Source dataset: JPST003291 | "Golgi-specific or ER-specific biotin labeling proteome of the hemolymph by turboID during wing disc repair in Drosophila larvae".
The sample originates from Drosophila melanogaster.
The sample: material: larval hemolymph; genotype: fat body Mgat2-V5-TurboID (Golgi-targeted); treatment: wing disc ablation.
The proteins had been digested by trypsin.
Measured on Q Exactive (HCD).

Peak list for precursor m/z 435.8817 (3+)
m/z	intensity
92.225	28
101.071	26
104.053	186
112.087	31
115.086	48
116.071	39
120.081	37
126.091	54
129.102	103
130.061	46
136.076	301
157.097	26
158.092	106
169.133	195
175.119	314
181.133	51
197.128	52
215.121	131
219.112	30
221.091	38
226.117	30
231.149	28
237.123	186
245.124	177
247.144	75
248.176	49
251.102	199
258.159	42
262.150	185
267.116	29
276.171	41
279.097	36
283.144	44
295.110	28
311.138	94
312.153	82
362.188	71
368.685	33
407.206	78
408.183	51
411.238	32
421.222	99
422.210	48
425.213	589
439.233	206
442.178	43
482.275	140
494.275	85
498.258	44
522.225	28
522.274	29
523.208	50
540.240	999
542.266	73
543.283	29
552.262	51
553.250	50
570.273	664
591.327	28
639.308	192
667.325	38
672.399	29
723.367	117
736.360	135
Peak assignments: 175.119 y1; 262.150 y2; 425.213 y3; 540.240 y4; 639.308 y5; 736.360 y6; 368.685 y6++; 276.171 b2; 439.233 b3; 570.273 b4; 667.325 b5; 158.092 y1-NH3; 245.124 y2-NH3; 407.206 y3-H2O; 408.183 y3-NH3; 522.225 y4-H2O; 523.208 y4-NH3; 258.159 b2-H2O; 421.222 b3-H2O; 422.210 b3-NH3; 552.262 b4-H2O; 553.250 b4-NH3; 248.176 a2; 411.238 a3; 169.133 int(PV-CO); 197.128 int(PV); 251.102 int(YS); 267.116 int(YM-CO); 279.097 int(DY); 283.144 int(FY-CO); 295.110 int(YM); 311.138 int(FY); 312.153 int(PVD); 442.178 int(FYM); 104.053 Imm-M; 112.087 Imm-R-NH3; 120.081 Imm-F; 136.076 Imm-Y
Leading candidate: KFYMPVDYSR
Conf.: 99%
Theoretical neutral mass: 1304.6223 Da | Precursor mass error: +0.7 ppm | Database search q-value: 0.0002 | Precursor neutral mass: 1304.623 Da | Residues the ladder does not order: K1-F2